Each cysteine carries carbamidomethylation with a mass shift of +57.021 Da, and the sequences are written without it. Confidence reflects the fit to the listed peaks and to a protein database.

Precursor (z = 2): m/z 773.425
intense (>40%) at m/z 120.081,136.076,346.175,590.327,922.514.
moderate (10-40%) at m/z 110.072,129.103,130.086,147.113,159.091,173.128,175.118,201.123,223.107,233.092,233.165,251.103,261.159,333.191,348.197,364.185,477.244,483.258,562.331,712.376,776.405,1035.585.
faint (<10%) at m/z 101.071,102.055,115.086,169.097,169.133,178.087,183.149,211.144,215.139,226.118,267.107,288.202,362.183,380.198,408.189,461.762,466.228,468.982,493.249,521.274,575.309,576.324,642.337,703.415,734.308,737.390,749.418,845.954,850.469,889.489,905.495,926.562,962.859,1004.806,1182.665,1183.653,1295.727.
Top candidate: YSLFLPLHELWK
How sure: 99%
Modified residues: none
Calculated monoisotopic mass: 1544.8391 Da
Intensity explained: 81%
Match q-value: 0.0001
Neutral mass: 1544.835 Da
Order not shown by the fragments: Y1-S2, P6-L7, E9-L10
Fragment assignments:
E immonium: 102.055
H immonium: 110.072
F immonium: 120.081
y1-H2O: 129.103
y1-NH3: 130.086
Y immonium: 136.076
y1: 147.113
W immonium: 159.091
internal-SL-CO: 173.128
internal-LP-CO: 183.149
internal-SL: 201.123
internal-LP: 211.144
a2: 223.107
b2-H2O: 233.092
internal-LF-CO: 233.165
b2: 251.103
internal-LF: 261.159
internal-HE: 267.107
y2: 333.191
b3-H2O: 346.175
b3: 364.185
y7++: 461.762
internal-PLHE: 477.244
b4-H2O: 493.249
y4: 575.309
internal-PLHEL: 590.327
y5: 712.376
internal-PLHELW: 776.405
y7-NH3: 905.495
y7: 922.514
y8: 1035.585
y9: 1182.665

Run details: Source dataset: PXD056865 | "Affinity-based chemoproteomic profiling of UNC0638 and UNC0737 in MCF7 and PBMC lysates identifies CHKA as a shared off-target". The sample was taken from Homo sapiens. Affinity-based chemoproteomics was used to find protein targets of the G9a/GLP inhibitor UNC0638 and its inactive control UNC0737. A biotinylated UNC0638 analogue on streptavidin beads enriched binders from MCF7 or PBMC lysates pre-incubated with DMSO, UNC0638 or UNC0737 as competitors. The sample: strain: MCF7; material: whole cell lysate; extract: affinity pull-down on immobilised UNC0965 (biotinylated UNC0638). The sample was digested using trypsin. Instrument used: Q Exactive. Charge deconvolution was applied to those fragments whose charge was readable.